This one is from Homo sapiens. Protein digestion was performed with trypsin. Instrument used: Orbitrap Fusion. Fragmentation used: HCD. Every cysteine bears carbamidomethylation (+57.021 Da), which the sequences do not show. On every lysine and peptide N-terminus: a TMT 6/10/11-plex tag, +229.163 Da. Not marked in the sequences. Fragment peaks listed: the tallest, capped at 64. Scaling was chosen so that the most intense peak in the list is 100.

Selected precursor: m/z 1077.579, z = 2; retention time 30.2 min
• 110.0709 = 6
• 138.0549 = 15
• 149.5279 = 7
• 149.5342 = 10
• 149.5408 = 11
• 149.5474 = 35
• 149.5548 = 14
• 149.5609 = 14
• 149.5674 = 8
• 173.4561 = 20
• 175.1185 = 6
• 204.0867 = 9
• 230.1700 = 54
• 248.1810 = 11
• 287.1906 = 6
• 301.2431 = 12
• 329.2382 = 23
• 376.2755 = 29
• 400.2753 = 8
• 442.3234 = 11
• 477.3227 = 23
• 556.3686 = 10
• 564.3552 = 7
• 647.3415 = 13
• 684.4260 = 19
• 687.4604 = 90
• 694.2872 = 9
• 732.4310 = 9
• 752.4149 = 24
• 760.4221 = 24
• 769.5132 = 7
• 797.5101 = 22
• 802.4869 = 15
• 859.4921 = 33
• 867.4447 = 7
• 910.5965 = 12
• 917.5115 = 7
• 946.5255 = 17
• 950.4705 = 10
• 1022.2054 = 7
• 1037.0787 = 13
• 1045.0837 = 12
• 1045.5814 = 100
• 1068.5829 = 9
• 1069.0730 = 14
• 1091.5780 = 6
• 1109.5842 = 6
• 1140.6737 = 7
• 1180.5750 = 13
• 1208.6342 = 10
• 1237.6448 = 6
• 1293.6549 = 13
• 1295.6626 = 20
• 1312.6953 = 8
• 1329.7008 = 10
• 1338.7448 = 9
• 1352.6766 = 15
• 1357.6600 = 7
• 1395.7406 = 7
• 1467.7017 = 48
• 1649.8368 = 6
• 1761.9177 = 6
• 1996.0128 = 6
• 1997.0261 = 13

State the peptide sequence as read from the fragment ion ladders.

The precursor's neutral mass is 2153.143 Da, given m/z 1077.579 and charge 2+.

y series read C-terminus first; origin at water plus a proton (19.018):
y1 376.2755: +357.2577 = K(+229.16)
y2 477.3227: +101.0472 = T
y4 687.4604: +210.1377 = maybe L/I + P; order not shown
y5 802.4869: +115.0265 = D
y6 917.5115: +115.0246 = D
y7 1045.5814: +128.0699 = Q
y8 1208.6342: +163.0528 = Y
y9 1295.6626: +87.0284 = S
Step from the last y ion to MH+: 858.49 = an unread stretch

From the N-terminus, the b series, with one proton (1.007) as its origin:
b1 287.1906: +286.1833 = G with the terminal +229.16
b2 400.2753: +113.0847 = L/I
b4 647.3415: +247.0662 = maybe C(+57.02) + S; order not shown
b5 760.4221: +113.0806 = L/I
b6 859.4921: +99.0700 = V
b7 946.5255: +87.0334 = S
b8 1109.5842: +163.0587 = Y
b9 1237.6448: +128.0606 = Q
b10 1352.6766: +115.0318 = D
b11 1467.7017: +115.0251 = D

Partial sequence: GL(247.0662 Da)LVSYQDD(210.1377 Da)TK. L is written for L/I.

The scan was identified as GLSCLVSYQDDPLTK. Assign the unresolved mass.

SC[+57.0215] weighs 247.063, for the gap of 247.0662.
PL weighs 210.137, for the gap of 210.1377.
Its calculated mass is 2153.144 Da, and the precursor gives 2153.143.

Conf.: high
Peak identities:
- 230.1700: intact tag
- 287.1906: b1
- 376.2755: y1
- 400.2753: b2
- 477.3227: y2
- 647.3415: b4
- 687.4604: y4
- 732.4310: a5
- 760.4221: b5
- 802.4869: y5
- 859.4921: b6
- 917.5115: y6
- 946.5255: b7
- 1045.5814: y7
- 1068.5829: p-H2O^2
- 1069.0730: p-NH3^2
- 1091.5780: b8-H2O
- 1109.5842: b8
- 1208.6342: y8
- 1237.6448: b9
- 1295.6626: y9
- 1352.6766: b10
- 1467.7017: b11
- 1649.8368: y12-H2O